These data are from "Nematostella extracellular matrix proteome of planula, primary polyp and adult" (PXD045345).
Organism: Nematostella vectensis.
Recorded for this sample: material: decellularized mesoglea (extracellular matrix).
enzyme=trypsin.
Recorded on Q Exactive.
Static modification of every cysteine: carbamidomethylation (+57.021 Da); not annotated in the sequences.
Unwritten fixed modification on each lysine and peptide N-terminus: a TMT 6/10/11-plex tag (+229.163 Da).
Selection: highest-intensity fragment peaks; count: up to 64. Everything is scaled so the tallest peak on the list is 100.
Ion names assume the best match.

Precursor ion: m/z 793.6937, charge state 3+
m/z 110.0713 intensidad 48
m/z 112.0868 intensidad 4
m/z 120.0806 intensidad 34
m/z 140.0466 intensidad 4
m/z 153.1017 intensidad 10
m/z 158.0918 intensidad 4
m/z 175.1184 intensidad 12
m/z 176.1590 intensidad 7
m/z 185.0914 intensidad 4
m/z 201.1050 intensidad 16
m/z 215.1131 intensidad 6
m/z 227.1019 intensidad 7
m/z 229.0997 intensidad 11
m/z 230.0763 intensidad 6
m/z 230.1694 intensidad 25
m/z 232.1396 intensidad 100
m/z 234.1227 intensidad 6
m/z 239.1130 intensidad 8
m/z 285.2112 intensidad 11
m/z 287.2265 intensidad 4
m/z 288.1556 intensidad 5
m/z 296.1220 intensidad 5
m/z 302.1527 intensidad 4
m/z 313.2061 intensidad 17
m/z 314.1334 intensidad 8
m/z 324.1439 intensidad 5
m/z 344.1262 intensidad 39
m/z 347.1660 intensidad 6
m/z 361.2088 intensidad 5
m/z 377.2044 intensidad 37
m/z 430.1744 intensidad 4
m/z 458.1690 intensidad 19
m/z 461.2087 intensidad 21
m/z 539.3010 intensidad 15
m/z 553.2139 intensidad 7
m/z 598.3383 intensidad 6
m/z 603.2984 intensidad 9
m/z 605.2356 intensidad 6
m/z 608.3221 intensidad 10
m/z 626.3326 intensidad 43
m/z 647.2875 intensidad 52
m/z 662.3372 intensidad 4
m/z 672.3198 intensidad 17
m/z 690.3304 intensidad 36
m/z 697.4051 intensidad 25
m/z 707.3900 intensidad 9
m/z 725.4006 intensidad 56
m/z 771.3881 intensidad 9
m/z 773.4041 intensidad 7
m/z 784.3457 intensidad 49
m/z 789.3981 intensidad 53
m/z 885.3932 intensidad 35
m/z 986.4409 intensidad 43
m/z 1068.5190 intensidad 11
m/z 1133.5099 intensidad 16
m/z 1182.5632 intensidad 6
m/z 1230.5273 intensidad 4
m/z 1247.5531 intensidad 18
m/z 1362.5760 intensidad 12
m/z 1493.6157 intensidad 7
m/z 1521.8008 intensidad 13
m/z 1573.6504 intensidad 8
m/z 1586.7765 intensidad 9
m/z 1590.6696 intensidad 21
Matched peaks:
y1 +R	175.1184
y2 +G	232.1396
y3 +D	347.1660
y4 +N	461.2087
y5 +W	647.2875
y5(2+)	324.1439
y6 +H	784.3457
y7 +T	885.3932
y8 +T	986.4409
y9 +F	1133.5099
y10 +N	1247.5531
y11 +D	1362.5760
y12 +M	1493.6157
y13 +P	1590.6696
b1 +M[Oxidation]	377.2044
b3 +PE	603.2984
b4 +S	690.3304
b5 +V	789.3981
y1-NH3	158.0918
y2-NH3	215.1131
y10-NH3	1230.5273
y13-NH3	1573.6504
b3-CH4SO	539.3010
b4-CH4SO	626.3326
b4-H2O	672.3198
b5-CH4SO	725.4006
b5-H2O	771.3881
b8-CH4SO	1068.5190
b9-CH4SO	1182.5632
a4	662.3372
int PM-CO	201.1050
int PE	227.1019
int PM	229.0997
int DN	230.0763
int TH	239.1130
int PES-H2O	296.1220
int PES	314.1334
int PMD	344.1262
int PMDN	458.1690
int HWND	553.2139
int PMDNF	605.2356
H immonium	110.0713
R-NH3 immonium	112.0868
F immonium	120.0806
intact tag	230.1694
Possible peptides:
1. M[Oxidation]PESVPMDNFTTHWNDGR (confidence 99%)
Modifications: oxidation on M1
Error: -1.3 ppm
Explained intensity: 86%
Backbone bonds with an ion: 16 of 17
From protein: Calponin-homology (CH) domain-containing protein (NEMVEDRAFT_v1g239614, A7RNL3)
Residues: 500-517
Precursor neutral mass: 2378.059 Da
Order not fixed by the main ion series: P2-E3